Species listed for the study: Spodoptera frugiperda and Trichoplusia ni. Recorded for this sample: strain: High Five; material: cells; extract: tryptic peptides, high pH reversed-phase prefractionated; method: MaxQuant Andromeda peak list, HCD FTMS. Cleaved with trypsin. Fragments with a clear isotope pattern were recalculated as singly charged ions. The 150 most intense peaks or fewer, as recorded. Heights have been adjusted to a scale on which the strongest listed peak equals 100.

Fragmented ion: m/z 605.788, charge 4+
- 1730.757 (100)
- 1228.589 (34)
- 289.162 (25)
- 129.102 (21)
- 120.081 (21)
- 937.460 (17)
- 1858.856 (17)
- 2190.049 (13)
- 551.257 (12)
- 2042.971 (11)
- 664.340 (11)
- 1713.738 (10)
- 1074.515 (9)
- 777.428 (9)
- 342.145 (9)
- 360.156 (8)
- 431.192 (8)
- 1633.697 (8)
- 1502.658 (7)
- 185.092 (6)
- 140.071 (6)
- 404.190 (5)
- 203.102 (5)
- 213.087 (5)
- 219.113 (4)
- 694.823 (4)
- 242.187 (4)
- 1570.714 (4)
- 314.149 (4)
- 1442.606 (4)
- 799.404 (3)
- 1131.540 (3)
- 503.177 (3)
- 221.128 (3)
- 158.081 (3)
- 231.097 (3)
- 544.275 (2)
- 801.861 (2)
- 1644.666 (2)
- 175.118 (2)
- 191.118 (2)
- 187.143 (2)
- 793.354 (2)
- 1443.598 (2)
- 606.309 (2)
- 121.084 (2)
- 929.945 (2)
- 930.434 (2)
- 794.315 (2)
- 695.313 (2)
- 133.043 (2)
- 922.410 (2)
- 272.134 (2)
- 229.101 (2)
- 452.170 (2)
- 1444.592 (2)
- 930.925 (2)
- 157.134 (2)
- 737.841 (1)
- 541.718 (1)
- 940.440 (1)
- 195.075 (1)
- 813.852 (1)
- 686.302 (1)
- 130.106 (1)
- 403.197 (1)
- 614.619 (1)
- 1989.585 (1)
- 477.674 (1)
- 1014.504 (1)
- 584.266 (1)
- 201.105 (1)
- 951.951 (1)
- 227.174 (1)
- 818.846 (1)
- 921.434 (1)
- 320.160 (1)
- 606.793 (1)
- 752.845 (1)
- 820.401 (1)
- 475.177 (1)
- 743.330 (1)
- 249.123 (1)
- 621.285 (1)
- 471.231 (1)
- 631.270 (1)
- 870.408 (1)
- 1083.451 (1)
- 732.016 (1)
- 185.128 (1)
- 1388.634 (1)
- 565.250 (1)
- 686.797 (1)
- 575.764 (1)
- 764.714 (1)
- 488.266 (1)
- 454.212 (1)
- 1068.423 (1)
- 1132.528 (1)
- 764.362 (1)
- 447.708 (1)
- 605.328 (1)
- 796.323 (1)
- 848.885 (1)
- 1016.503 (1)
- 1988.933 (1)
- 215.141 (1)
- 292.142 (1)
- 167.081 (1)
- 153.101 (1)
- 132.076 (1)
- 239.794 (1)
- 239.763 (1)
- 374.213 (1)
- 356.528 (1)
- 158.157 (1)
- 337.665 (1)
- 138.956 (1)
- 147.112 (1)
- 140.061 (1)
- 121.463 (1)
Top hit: ETFALKPMNC(+57.02)PGHC(+57.02)LLFDNR
Conf.: uncertain, 60%
Alternative assignments: ETFALKPMNC(+57.02)PGHC(+57.02)LIFDNR - uncertain, 40%
Neutral mass: 2419.123 Da
Peak annotations (best match): 120.081 immonium F, 121.084 immonium F+i, 133.043 immonium C(cam), 157.134 internal AL-CO, 175.118 y1, 185.128 internal AL, 191.118 internal FA-CO, 201.105 internal PM-CO, 203.102 a2, 213.087 b2-H2O, 219.113 internal FA, 221.128 internal TF-CO, 227.174 internal LL, 229.101 internal PM, 231.097 b2, 242.187 internal LK, 249.123 internal TF, 272.134 y2-NH3, 289.162 y2, 292.142 internal PGH, 320.160 internal TFA, 360.156 b3-H2O, 404.190 y3, 431.192 b4-H2O, 452.170 internal C(+57.02)PGH, 503.177 internal PMNC(+57.02), 544.275 b5-H2O, 551.257 y4, 664.340 y5, 686.302 y11-NH3^2, 694.823 y11^2, 743.330 y12-NH3^2, 764.362 y19^3, 777.428 y6, 813.852 b14-NH3^2, 929.945 y15^2, 937.460 y7, 1014.504 b9-H2O, 1074.515 y8, 1131.540 y9, 1228.589 y10, 1388.634 y11, 1502.658 y12, 1633.697 y13, 1713.738 y14-NH3, 1730.757 y14, 1858.856 y15, 2042.971 y17, 2190.049 y18